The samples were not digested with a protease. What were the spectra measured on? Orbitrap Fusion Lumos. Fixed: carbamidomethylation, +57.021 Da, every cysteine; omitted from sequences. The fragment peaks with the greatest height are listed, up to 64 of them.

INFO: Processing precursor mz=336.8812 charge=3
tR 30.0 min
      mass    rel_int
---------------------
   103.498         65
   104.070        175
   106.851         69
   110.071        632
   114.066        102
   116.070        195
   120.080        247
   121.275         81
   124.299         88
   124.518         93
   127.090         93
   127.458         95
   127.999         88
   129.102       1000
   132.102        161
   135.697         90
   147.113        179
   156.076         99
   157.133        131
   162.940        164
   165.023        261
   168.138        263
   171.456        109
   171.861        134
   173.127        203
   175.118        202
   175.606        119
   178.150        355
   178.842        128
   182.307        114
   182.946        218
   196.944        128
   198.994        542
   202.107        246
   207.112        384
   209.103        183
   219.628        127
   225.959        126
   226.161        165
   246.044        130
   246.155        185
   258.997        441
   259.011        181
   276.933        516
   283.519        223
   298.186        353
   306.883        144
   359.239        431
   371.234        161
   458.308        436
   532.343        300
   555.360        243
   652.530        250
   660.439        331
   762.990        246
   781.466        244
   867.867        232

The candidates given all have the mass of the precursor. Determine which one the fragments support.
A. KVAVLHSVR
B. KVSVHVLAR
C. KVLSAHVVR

B. The number of matched b and y ions is 2 for A, 6 for B and 2 for C.

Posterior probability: 0.99
Annotation: 110.071 imm H, 458.308 y4, 359.239 y3, 298.186 y5²⁺, 781.466 y7, 175.118 y1, 246.155 y2